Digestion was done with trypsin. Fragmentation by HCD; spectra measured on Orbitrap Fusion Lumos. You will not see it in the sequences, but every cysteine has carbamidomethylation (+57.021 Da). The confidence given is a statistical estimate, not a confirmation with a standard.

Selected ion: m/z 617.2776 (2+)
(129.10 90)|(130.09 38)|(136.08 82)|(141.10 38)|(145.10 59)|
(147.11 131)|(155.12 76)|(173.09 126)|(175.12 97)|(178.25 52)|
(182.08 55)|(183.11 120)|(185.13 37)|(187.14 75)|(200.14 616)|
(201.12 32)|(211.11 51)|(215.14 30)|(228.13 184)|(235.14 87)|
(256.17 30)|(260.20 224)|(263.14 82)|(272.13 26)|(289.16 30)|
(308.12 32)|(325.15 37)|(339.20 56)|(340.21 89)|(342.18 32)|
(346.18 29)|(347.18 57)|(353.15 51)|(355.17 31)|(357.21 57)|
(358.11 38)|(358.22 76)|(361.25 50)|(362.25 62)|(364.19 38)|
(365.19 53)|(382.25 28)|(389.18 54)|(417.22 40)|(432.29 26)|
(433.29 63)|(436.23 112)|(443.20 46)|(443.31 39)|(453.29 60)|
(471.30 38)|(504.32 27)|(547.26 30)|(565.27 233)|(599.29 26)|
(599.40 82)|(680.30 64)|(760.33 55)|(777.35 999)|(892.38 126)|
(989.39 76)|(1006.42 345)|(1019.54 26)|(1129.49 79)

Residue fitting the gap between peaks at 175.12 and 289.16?
A difference of 114.04 is observed; it matches asparagine (N), residue mass 114.04.

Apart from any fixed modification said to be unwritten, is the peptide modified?
Modifications to report: none.

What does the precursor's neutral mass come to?
1232.541 Da; that is (m/z − 1.00728) times 2.

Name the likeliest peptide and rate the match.
1. NLNDPDEFNR	secure

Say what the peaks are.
[(175.12, "y1"), (200.14, "a2"), (211.11, "b2-NH3"), (228.13, "b2"), (272.13, "y2-NH3"), (289.16, "y2"), (325.15, "b3-NH3"), (342.18, "b3"), (389.18, "y6++"), (436.23, "y3"), (547.26, "y4-H2O"), (565.27, "y4"), (680.30, "y5"), (760.33, "y6-NH3"), (777.35, "y6"), (892.38, "y7"), (989.39, "y8-NH3"), (1006.42, "y8")]

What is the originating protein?
4Fe-4S ferredoxin, iron-sulfur binding protein (Moth_0814, Q2RKA8), residues 294 to 303.